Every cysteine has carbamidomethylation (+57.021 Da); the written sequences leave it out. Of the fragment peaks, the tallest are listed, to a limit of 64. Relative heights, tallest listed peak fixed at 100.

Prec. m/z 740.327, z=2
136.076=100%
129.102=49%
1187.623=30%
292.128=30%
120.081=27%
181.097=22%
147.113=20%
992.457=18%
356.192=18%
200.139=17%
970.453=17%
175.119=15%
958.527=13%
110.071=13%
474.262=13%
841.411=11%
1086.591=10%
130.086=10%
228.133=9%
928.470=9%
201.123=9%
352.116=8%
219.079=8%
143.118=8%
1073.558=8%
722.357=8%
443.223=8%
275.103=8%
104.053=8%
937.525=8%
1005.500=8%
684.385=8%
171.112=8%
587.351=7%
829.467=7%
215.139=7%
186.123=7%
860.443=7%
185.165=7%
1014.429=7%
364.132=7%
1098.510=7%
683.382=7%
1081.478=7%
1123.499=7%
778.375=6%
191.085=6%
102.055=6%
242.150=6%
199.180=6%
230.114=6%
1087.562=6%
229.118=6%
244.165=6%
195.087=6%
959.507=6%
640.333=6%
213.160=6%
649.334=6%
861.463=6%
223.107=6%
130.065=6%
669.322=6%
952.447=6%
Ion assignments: 102.06 [immonium E] | 104.05 [immonium M] | 129.10 [y(1)-H2O] | 130.09 [y(1)-NH3] | 136.08 [immonium Y] | 147.11 [y(1)] | 191.09 [a(2)] | 219.08 [b(2)] | 364.13 [b(3)-H2O] | 669.32 [y(5)] | 722.36 [y(6)-H2O] | 841.41 [y(7)] | 952.45 [y(8)-H2O] | 970.45 [y(8)] | 1081.48 [y(9)-NH3] | 1098.51 [y(9)]
Putative IDs:
1) MSYQETAYEVMK [99%]
Chemical formula: C64H98N14O22S2; Intensity explained: 37%; Backbone bonds with an ion: 6 of 11; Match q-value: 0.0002; Precursor neutral mass: 1478.639 Da

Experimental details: The protease here was trypsin.